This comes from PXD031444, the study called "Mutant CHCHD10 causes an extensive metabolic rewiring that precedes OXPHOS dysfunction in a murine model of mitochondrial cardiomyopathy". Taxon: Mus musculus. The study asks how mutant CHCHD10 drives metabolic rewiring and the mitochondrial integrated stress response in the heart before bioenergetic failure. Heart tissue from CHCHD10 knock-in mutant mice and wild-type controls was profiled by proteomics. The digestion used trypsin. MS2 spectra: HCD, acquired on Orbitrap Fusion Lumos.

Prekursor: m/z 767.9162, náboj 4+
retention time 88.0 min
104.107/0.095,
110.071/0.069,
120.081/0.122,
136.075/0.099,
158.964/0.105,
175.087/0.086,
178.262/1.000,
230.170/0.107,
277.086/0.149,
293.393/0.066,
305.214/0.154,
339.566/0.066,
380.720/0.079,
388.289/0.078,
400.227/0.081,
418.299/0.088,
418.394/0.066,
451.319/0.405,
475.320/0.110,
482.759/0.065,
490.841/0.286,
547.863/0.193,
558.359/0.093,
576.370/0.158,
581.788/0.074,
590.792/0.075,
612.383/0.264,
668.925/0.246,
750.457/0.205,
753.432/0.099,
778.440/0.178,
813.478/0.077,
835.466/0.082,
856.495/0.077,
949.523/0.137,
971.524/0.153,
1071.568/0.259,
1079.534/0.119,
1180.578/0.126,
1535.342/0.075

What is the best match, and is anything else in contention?
[+304.2071]-GITW[+15.9949]GEDTLM[+15.9949]EYLENPK[+304.2071]K[+304.2071], probable

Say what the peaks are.
imm(Y) 136.075
internal M[+15.9949]E 277.086
whole tag 305.214
y1 451.319
b2 475.320
y3 2+ 490.841
y4 2+ 547.863
b3-H2O 558.359
b3 576.370
y5 2+ 612.383
y6 2+ 668.925
y7 2+ 750.457
b4 778.440
b5 835.466
b7 1079.534
b8 1180.578

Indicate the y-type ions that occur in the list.
y1, y3, y4, y5, y6 and y7.